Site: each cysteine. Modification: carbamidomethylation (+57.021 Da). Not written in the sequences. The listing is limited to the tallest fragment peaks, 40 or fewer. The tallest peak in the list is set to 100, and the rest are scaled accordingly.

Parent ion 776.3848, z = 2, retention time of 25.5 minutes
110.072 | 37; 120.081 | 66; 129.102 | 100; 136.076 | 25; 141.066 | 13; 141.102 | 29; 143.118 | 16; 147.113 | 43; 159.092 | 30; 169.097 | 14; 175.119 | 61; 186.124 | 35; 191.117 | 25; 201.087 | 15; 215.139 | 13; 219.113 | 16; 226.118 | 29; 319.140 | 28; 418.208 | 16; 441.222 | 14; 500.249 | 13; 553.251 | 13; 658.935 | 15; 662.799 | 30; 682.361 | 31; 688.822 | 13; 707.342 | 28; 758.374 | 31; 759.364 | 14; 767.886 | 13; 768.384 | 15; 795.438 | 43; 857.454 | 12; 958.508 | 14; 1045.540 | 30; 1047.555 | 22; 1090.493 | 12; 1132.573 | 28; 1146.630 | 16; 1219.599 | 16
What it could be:
1. AFNSSSYLQLHER | 0.99
Mods: none
Monoisotopic mass: 1550.7478 Da
Precursor mass error: +4.7 ppm
Explained intensity: 39%
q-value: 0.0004
From protein: Zinc finger protein 490 (ZNF490, Q9ULM2)
Position in protein: 398-410
Observed mass: 1550.755 Da
Marked peaks:
110.072 immonium H
120.081 immonium F
136.076 immonium Y
175.119 y(1)
191.117 a(2)
219.113 b(2)
441.222 y(3)
682.361 y(5)
795.438 y(6)
958.508 y(7)
1045.540 y(8)
1132.573 y(9)
1219.599 y(10)

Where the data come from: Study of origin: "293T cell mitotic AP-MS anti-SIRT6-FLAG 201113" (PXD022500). The sample was prepared from Homo sapiens. Paclitaxel-arrested 293T cells lysed, anti-FLAG immunoprecipitation, SDS-PAGE, in-gel tryptic digestion; nano-LC C18 120 min gradient, Q Exactive HF-X DDA, ion trap CID MS/MS; Sequest HT/Proteome Discoverer and SAINT scoring. Conditions of this sample: strain: HEK293T; material: cells; treatment: paclitaxel (mitotic arrest); time: mitosis; medium: DMEM with 10% fetal bovine serum; extract: anti-FLAG immunoprecipitation, in-gel digest. Digestion: trypsin. Peptides were fragmented with HCD.